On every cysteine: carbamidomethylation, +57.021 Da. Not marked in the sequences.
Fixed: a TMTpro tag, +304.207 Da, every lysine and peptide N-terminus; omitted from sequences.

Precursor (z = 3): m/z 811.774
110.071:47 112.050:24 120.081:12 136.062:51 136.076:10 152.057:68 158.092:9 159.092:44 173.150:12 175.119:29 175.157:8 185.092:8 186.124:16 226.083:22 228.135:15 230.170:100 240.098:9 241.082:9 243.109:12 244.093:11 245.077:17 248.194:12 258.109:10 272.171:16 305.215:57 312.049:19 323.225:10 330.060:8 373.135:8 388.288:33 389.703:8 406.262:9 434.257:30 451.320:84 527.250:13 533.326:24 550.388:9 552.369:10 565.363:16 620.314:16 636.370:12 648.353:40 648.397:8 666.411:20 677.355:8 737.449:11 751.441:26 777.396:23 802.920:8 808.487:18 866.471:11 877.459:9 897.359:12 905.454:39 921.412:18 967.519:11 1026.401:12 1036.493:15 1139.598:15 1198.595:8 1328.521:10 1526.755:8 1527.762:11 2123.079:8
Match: ENEEDKLTDWNK
Chance of being right: 99%
Mods: only the fixed ones; Formula: C88[13C]21H172N20[15N]6O35; Monoisotopic mass: 2432.3005 Da; Share of listed intensity explained: 24%; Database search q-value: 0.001; Protein match: RNA-binding protein 6 (RBM6, P78332); Position in protein: 943-954; Neutral mass: 2432.300 Da
Annotated peaks: [(451.320, "y1"), (565.363, "y2"), (751.441, "y3"), (866.471, "y4"), (967.519, "y5"), (434.257, "b1"), (921.412, "b5"), (406.262, "a1"), (159.092, "imm W"), (305.215, "intact tag")]

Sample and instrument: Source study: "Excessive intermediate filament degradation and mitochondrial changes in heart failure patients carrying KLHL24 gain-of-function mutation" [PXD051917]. The sample was taken from Homo sapiens. Digest: trypsin. These are HCD spectra acquired on Orbitrap Exploris 480.